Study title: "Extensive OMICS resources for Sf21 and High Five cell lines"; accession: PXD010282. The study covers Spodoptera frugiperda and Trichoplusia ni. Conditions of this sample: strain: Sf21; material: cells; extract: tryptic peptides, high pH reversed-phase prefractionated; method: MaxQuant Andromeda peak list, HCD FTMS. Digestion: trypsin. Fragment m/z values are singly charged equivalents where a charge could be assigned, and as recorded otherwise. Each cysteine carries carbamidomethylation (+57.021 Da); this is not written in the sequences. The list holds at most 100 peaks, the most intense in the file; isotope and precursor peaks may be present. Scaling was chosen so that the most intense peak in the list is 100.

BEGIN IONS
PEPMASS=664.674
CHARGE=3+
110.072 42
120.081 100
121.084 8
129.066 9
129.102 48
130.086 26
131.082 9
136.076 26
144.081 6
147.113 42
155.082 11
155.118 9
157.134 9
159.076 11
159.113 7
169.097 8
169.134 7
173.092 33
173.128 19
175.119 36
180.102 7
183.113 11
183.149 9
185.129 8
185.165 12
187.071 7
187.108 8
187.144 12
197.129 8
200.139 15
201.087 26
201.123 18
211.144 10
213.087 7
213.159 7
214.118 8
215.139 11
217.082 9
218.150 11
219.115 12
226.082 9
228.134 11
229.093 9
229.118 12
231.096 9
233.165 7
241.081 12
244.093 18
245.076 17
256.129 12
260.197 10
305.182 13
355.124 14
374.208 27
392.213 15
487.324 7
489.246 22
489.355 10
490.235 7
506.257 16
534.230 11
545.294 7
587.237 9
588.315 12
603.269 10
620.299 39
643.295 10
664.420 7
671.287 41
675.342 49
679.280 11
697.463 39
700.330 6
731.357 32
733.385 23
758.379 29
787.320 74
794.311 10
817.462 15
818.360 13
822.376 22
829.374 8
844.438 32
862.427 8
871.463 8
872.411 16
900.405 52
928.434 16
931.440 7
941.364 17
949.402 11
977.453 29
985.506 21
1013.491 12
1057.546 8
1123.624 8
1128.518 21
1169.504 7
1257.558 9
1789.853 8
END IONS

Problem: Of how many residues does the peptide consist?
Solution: Residues: 18.

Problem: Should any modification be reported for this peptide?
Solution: Yes, the peptide has oxidation on M12.

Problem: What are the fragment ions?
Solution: 675.34 = y6, 175.12 = y1, 173.09 = b3^2, 844.44 = b8, 731.36 = b7, 758.38 = y7-CH4SO, 489.25 = y4, 822.38 = y7, 985.51 = y9-CH4SO, 588.32 = y5, 1057.55 = b10, 871.46 = y8-CH4SO, 545.29 = b5

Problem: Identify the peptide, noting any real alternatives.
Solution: KESTVGEIVNLM(+15.99)SVDAQR (99%)

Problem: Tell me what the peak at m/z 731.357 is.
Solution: The ion b7 gives the peak at m/z 731.357; it corresponds to the first 7 residues (KESTVGE), charge 1+.